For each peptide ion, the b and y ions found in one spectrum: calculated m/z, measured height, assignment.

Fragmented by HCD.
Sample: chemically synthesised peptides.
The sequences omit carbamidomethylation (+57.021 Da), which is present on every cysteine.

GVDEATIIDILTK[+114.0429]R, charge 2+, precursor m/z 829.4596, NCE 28
157.097[2] b2+
175.119[6] y1+
272.124[8] b3+
401.167[7] b4+
417.257[5] y2+
472.204[8] b5+
518.305[19] y3+
573.251[13] b6+
593.861[2] y9++
629.380[2] y10++
631.389[22] y4+
686.336[13] b7+
693.901[2] y11++
742.404[4] b13++
744.473[17] y5+
751.415[5] y12++
799.420[6] b8+
859.500[53] y6+
914.447[4] b9+
972.584[100] y7+
1027.531[5] b10+
1085.668[33] y8+
1140.615[2] b11+
1186.715[44] y9+
1241.662[1] b12+
1257.753[16] y10+
1386.795[2] y11+
1501.822[2] y12+

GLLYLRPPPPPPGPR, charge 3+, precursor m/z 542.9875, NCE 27
171.113[12] b2+
175.119[2] y1+
262.153[2] y5++
272.172[2] y2+
284.197[13] b3+
310.679[6] y6++
358.726[1] b6++
359.206[5] y7++
407.253[10] b7++
426.246[13] y4+
447.260[4] b4+
455.779[32] b8++
504.305[18] b9++
523.299[33] y5+
534.309[18] y10++
552.832[4] b10++
590.851[42] y11++
620.352[28] y6+
672.383[100] y12++
716.445[14] b6+
717.404[10] y7+
728.925[73] y13++
813.498[2] b7+
814.457[2] y8+
911.510[9] y9+

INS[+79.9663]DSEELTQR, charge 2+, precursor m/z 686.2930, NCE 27
175.119[24] y1+
228.134[61] b2+
303.178[32] y2+
404.225[100] y3+
510.160[16] b4+
517.309[68] y4+
597.192[5] b5+
629.751[43] y10++
646.352[73] y5+
726.234[5] b6+
775.394[51] y6+
855.277[11] b7+
862.427[84] y7+
968.361[5] b8+
977.453[44] y8+
1144.452[87] y9+
1258.495[24] y10+

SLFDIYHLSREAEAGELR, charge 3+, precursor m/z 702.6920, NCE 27
175.119[5] y1+
201.123[38] b2+
288.203[21] y2+
348.192[5] b3+
463.219[18] b4+
474.267[4] y4+
515.767[2] y9++
545.304[9] y5+
559.283[14] y10++
576.303[5] b5+
615.826[20] y11++
616.825[5] b10++
674.347[12] y6+
681.346[5] b11++
684.355[41] y12++
716.865[5] b12++
745.384[2] y7+
765.887[68] y13++
781.386[5] b13++
816.904[4] b14++
822.429[32] y14++
845.415[2] b15++
874.427[2] y8+
876.425[4] b7+
879.942[57] y15++
909.936[9] b16++
953.476[100] y16++
989.509[4] b8+

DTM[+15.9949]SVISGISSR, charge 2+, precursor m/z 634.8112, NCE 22
217.082[2] b2+
262.151[3] y2+
349.183[16] y3+
364.117[9] b3+
451.149[9] b4+
462.267[3] y4+
519.289[21] y5+
526.774[19] y10++
550.218[17] b5+
577.298[3] y11++
606.321[51] y6+
663.302[11] b6+
719.405[100] y7+
750.334[5] b7+
807.355[2] b8+
818.473[13] y8+
905.505[26] y9+
920.439[5] b9+
1052.541[4] y10+